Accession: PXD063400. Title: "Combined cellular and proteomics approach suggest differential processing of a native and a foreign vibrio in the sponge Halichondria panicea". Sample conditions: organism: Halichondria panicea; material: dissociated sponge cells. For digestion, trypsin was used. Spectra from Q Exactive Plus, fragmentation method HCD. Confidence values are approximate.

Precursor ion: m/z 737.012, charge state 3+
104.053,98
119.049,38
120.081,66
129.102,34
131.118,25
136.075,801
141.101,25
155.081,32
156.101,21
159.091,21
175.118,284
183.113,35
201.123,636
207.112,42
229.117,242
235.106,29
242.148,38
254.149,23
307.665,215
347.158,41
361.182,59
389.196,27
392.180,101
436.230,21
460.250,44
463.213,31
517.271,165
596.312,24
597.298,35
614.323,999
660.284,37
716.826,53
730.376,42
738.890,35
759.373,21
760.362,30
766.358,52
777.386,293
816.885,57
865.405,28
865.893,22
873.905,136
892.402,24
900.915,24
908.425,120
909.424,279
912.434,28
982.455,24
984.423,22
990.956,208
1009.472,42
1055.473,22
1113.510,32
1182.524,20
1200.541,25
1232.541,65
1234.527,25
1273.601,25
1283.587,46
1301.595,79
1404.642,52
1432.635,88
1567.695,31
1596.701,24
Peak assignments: no ion series assigned
Possible identities: unassigned